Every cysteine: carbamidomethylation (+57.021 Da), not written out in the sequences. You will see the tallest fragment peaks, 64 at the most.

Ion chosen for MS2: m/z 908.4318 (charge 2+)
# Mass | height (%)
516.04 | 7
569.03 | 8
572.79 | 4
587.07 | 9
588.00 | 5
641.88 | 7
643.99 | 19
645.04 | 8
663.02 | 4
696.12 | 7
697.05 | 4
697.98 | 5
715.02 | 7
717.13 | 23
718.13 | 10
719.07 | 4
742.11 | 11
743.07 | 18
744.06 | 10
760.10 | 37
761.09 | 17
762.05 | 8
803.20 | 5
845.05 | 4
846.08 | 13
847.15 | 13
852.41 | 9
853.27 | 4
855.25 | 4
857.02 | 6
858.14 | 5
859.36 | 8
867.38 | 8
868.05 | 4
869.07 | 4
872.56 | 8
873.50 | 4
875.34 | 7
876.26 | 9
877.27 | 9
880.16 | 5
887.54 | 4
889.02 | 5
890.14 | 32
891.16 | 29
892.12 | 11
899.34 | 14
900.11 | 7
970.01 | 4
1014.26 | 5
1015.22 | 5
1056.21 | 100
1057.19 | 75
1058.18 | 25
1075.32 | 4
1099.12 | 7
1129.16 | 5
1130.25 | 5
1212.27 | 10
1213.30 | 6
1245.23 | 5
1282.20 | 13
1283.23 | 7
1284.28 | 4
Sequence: QM[Oxidation]GEAAGVPIEPESQTR
Assignment confidence: 90%
Chemical formula: C74H122N22O29S | Calculated mass: 1814.8469 Da | Matched intensity: 55% | Observed mass: 1814.849 Da | Residues the ladder does not order: Q1-A6, G7-V8, P12-R17
Peak assignments: 516.04 b5-NH3+, 587.07 b6-NH3+, 643.99 b7-NH3+, 645.04 b7-NH3+ 13C, 717.13 y6+, 718.13 y6+ 13C, 742.11 b8-H2O+ or y14++, 743.07 b8-NH3+, 744.06 b8-NH3+ 13C, 760.10 b8+, 761.09 b8+ 13C, 846.08 y7+, 857.02 b9+, 858.14 b9+ 13C, 899.34 precursor-H2O++, 1056.21 y9+, 1057.19 y9+ 13C, 1099.12 b11+, 1212.27 y11+, 1213.30 y11+ 13C

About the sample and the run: The proteins had been digested by trypsin. Peptides were fragmented with CID. Fragment tolerance: 0.5 m/z.